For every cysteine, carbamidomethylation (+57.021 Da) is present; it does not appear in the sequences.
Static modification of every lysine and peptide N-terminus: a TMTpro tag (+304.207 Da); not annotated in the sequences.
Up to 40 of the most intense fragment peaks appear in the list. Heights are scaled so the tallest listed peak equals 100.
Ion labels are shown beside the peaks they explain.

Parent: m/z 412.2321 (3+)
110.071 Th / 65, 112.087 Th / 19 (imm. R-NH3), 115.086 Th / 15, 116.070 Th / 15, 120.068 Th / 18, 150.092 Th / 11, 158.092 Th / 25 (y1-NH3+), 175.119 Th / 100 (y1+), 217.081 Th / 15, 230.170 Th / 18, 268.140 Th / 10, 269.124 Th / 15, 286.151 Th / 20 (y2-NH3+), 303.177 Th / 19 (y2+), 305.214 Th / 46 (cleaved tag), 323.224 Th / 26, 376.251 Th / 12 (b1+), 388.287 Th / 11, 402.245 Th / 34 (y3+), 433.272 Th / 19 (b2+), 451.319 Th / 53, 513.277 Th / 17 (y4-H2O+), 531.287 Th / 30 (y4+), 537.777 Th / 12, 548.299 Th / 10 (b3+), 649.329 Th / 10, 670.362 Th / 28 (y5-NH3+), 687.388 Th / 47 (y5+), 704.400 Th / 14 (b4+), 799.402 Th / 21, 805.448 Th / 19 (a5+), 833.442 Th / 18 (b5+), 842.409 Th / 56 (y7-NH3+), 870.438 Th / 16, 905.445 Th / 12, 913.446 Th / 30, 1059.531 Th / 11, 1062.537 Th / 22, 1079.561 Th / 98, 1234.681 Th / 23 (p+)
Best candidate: AGDREVQR
Estimated probability: 0.99
Also possible: none
Modified residues: only the fixed ones | Molecular formula: C44[13C]7H88N16[15N]2O17 | Monoisotopic mass: 1233.6750 Da | Precursor mass error: -0.5 ppm | Cleavages seen: 7 of 7 | Source protein: 26S proteasome regulatory subunit 6A (Psmc3, O88685) | Location: 304-311 | Organism: Mus musculus | Order taken from the database: none

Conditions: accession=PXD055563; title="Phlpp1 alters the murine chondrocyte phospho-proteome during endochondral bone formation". Sample organism: Mus musculus. Recorded for this sample: material: chondrocytes; extract: total protein (unenriched); fraction: 12. Proteins were cut into peptides with trypsin. Acquisition instrument: Orbitrap Fusion Lumos.